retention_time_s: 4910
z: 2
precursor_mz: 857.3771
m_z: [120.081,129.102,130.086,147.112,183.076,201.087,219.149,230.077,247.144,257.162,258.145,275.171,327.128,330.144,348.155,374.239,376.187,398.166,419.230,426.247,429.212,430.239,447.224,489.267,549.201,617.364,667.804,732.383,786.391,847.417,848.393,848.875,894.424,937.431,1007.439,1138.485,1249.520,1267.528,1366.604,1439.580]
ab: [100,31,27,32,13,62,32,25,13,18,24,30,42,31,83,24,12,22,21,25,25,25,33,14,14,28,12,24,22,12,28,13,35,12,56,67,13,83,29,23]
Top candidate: EAFVEMC[+57.0215]DDKDVQK
How sure: 0.99
Modifications: carbamidomethylation on C7 | Elemental formula: C71H112N18O27S2 | Bonds covered: 12 of 13 | Observed mass: 1712.740 Da | Order not shown by the fragments: E1-A2
Marked peaks:
147.11  y1
275.17  y2
374.24  y3
489.27  y4
617.36  y5
732.38  y6
847.42  y7
1007.44  y8
1138.49  y9
1267.53  y10
1366.60  y11
201.09  b2
348.16  b3
447.22  b4
1439.58  b12
129.10  y1-H2O
130.09  y1-NH3
257.16  y2-H2O
258.15  y2-NH3
1249.52  y10-H2O
183.08  b2-H2O
330.14  b3-H2O
429.21  b4-H2O
419.23  a4
219.15  internal FV-CO
247.14  internal FV
376.19  internal FVE
120.08  Imm-F

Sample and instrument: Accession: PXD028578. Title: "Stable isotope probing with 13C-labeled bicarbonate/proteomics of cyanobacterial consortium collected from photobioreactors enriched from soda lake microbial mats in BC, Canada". The sample was sourced from Phormidium sp. OSCR. Sample conditions: material: cell pellet; treatment: 13C-bicarbonate (2% 13C); setting: stirred photobioreactor, 16:8 h light:dark. Digestion protease: trypsin. Fragmentation was carried out by HCD, with Q Exactive as the instrument.